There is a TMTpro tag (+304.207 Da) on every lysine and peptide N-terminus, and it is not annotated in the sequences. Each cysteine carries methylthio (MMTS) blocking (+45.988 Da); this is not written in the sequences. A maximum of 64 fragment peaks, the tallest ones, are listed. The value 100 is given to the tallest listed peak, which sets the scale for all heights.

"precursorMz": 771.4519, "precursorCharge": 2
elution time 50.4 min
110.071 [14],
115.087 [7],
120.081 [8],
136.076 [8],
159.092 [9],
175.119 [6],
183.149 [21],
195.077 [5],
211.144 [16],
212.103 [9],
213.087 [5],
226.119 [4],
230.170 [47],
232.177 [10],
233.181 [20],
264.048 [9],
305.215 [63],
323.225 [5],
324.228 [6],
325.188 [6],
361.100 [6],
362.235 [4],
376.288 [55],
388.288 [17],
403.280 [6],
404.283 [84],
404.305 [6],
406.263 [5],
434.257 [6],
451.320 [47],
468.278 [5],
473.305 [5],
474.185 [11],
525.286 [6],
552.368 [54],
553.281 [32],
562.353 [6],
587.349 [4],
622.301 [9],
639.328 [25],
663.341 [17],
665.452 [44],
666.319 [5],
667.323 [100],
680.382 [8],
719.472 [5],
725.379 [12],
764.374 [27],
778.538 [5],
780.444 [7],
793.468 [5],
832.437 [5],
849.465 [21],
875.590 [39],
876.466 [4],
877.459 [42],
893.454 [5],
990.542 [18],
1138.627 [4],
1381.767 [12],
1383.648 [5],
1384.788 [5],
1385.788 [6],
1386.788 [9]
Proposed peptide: VCNPIITK
Estimated confidence: near certain
Also possible: none found
Molecular formula: C56[13C]14H122N12[15N]4O17S2 | Calculated mass: 1540.8966 Da | Cleavages seen: 7 of 7 | Species: Homo sapiens | Precursor neutral mass: 1540.889 Da | Order taken from the database: none
Fragment ions:
| m/z | ion |
|---|---|
| 667.323 | b3 |
| 404.283 | b1 |
| 305.215 | tag ion |
| 376.288 | a1 |
| 552.368 | y2 |
| 451.320 | y1 |
| 665.452 | y3 |
| 877.459 | b5 |
| 875.590 | y5 |
| 553.281 | b2 |
| 764.374 | b4 |
| 639.328 | a3 |
| 183.149 | int. PI-CO |
| 849.465 | a5 |
| 990.542 | b6 |
| 211.144 | int. PI |
| 474.185 | int. CNPI |
| 212.103 | int. NP |
| 264.048 | int. CN |
| 324.228 | int. PII |
| 361.100 | int. CNP |
| 525.286 | a2 |
| 325.188 | int. NPI |
| 778.538 | y4 |
| 1138.627 | y7 |

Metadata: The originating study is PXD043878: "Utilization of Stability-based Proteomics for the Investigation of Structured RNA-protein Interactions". Sample from Homo sapiens. Conditions of this sample: strain: LNCaP; material: nuclear lysate. Cleaved with trypsin. Instrument: Orbitrap Exploris 480 (fragmentation by HCD).